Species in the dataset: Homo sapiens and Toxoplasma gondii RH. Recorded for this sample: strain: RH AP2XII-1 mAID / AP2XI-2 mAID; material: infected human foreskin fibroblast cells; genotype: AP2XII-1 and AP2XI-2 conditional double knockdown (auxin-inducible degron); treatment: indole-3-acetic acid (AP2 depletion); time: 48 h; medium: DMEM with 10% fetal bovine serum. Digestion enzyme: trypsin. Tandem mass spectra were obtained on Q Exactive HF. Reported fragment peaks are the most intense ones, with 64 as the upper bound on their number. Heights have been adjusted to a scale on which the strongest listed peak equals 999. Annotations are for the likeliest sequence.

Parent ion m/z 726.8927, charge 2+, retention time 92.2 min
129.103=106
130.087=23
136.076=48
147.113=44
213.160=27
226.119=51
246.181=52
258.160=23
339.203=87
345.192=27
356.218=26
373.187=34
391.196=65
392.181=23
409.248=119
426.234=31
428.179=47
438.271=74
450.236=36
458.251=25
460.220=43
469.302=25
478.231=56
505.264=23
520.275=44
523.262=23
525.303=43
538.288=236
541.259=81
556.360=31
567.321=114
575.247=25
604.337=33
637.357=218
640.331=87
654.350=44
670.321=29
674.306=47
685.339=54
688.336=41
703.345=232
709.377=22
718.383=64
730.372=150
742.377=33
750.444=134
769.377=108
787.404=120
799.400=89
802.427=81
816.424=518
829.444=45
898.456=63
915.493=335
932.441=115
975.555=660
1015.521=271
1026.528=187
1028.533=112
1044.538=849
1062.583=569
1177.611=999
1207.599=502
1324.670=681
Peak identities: y1 +K at 147.113, y2 +V at 246.181, y3 +Y at 409.248, y4 +E at 538.288, y5 +V at 637.357, y6 +I at 750.444, y8 +PQ at 975.555, y9 +S at 1062.583, y10 +D at 1177.611, y11 +F at 1324.670, b3 +KFD at 391.196, b4 +S at 478.231, b6 +PQ at 703.345, b7 +I at 816.424, b8 +V at 915.493, b8++ at 458.251, b9 +E at 1044.538, b10 +Y at 1207.599, y1-H2O at 129.103, y1-NH3 at 130.087, y4-H2O at 520.275, b2-H2O at 258.160, b3-H2O at 373.187, b4-H2O at 460.220, b6-H2O at 685.339, b7-NH3 at 799.400, b9-H2O at 1026.528, a4 at 450.236, prec-NH3++ at 718.383, int. IV at 213.160, int. PQ at 226.119, int. PQI at 339.203, int. VEY at 392.181, int. SPQI at 426.234, int. DSPQ at 428.179, int. PQIV at 438.271, int. IVEY at 505.264, imm Y at 136.076
ID: KFDSPQIVEYVK, probability 0.99
PTMs: none; Formula: C68H105N15O20; Theoretical neutral mass: 1451.7660 Da; Explained intensity: 80%; Backbone bonds with an ion: 10 of 11; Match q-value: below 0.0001; Source protein: glycine--tRNA ligase (BN1205_077460, B9QBW5); Protein positions: 524-535; Precursor neutral mass: 1451.771 Da; Order not shown by the fragments: P5-Q6